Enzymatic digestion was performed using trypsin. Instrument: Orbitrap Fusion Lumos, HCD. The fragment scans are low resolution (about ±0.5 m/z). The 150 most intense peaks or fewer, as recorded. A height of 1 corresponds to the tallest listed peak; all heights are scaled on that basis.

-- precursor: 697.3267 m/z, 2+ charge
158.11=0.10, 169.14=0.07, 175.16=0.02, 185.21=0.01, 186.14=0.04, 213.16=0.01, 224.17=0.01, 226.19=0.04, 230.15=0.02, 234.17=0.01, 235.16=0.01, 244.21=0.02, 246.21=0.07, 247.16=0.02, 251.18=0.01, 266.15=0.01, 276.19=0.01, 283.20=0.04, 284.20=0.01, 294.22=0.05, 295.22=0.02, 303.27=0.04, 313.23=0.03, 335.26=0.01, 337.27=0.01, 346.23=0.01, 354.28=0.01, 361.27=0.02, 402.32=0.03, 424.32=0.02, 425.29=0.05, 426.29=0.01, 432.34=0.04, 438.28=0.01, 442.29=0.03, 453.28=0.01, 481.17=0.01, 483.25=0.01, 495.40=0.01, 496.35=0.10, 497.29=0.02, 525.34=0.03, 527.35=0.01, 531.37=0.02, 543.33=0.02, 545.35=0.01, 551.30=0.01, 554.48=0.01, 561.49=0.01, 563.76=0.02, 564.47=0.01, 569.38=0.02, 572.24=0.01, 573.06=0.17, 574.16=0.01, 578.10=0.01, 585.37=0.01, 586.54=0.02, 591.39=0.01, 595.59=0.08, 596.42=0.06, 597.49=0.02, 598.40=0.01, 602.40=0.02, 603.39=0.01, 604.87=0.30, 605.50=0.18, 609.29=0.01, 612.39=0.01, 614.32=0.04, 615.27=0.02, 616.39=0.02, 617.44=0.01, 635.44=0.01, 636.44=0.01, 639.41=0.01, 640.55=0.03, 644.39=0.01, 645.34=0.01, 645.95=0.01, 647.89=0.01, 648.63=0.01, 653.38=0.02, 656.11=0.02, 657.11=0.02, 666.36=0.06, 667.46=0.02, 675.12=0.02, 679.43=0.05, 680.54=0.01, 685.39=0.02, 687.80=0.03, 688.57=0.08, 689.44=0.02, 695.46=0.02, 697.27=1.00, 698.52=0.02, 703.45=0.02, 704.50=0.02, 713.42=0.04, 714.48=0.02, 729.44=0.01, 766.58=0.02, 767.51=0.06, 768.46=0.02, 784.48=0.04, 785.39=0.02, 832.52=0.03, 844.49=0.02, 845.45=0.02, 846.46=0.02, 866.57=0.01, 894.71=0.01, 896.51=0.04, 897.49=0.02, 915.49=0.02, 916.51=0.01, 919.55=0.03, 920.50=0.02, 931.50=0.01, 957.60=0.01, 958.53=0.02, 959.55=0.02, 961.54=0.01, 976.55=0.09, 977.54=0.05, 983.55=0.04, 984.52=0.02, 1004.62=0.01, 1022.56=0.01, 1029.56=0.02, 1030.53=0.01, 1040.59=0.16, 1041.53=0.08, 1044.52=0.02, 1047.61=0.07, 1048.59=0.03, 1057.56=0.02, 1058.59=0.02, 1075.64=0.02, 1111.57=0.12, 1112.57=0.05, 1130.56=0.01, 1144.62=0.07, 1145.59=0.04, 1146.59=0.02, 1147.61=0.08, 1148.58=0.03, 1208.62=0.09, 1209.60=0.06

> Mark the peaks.
| m/z | ion |
|---|---|
| 294.22 | y2 |
| 425.29 | y3 |
| 496.35 | y4 |
| 666.36 | y6 |
| 767.51 | y7 |
| 896.51 | y8 |
| 983.55 | y9 |
| 1040.59 | y10 |
| 1111.57 | y11 |
| 1208.62 | y12 |
| 604.87 | y12^2 |
| 640.55 | y13^2 |
| 186.14 | b2 |
| 283.20 | b3 |
| 354.28 | b4 |
| 276.19 | y2-H2O |
| 1022.56 | y10-H2O |
| 169.14 | b2-NH3 |
| 266.15 | b3-NH3 |
| 337.27 | b4-NH3 |
| 158.11 | a2 |
| 688.57 | p-H2O^2 |
| 426.29 | y3 M+1 |
| 497.29 | y4 M+1 |
| 667.46 | y6 M+1 |
| 768.46 | y7 M+1 |
| 897.49 | y8 M+1 |
| 984.52 | y9 M+1 |
| 1041.53 | y10 M+1 |
| 1112.57 | y11 M+1 |
| 1209.60 | y12 M+1 |

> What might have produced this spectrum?
1. NAPAGSETAVAMM[+15.9949]K - 90%
2. NAPAGSETAVAM[+15.9949]MK - 5%
The doubt is over which residue is modified.

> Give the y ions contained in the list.
y2, y3, y4, y6, y7, y8, y9, y10, y11, y12 and y13.

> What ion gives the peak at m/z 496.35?
The ion observed at m/z 496.35 is y4. It represents the last 4 residues (AMMK), charge 1+.

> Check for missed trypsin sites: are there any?
Count: 0.

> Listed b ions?
b2, b3 and b4.